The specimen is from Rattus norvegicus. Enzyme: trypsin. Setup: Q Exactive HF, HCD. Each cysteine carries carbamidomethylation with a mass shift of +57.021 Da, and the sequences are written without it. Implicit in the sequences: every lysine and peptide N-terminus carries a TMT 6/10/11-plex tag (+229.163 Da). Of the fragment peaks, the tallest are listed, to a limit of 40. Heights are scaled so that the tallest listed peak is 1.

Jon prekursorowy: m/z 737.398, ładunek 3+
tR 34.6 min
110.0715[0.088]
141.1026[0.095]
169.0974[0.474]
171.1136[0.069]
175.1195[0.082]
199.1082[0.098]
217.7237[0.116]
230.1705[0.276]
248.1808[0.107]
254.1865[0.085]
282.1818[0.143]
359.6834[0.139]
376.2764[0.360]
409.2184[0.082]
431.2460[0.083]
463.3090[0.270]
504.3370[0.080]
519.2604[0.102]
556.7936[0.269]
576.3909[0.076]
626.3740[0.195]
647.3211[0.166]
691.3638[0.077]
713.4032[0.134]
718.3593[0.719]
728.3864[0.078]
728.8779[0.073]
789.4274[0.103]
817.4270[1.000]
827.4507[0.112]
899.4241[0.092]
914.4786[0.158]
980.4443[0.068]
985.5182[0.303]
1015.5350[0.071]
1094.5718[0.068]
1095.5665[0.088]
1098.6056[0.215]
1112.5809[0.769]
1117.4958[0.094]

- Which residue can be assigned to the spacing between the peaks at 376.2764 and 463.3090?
  Difference 87.0326, in line with serine (S) (residue mass 87.0320).

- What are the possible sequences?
  1) SSDQAVPAIPTSNSYSK (0.99)

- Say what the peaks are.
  [(376.2764, "y1"), (463.3090, "y2"), (626.3740, "y3"), (713.4032, "y4"), (827.4507, "y5"), (1015.5350, "y7"), (1112.5809, "y8"), (556.7936, "y8++"), (519.2604, "b3"), (647.3211, "b4"), (718.3593, "b5"), (817.4270, "b6"), (914.4786, "b7"), (985.5182, "b8"), (1098.6056, "b9"), (1094.5718, "y8-H2O"), (789.4274, "a6"), (141.1026, "int(PA-CO)"), (169.0974, "int(PA)"), (171.1136, "int(AV)"), (199.1082, "int(PT)"), (282.1818, "int(PAI)"), (230.1705, "tag ion"), (1095.5665, "y8-H2O M+1")]

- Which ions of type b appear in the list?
  b3, b4, b5, b6, b7, b8 and b9.

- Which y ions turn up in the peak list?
  y1, y2, y3, y4, y5, y7 and y8.

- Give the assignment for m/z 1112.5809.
  That's y8 at m/z 1112.5809, in other words the last 8 residues (PTSNSYSK), charge 1+.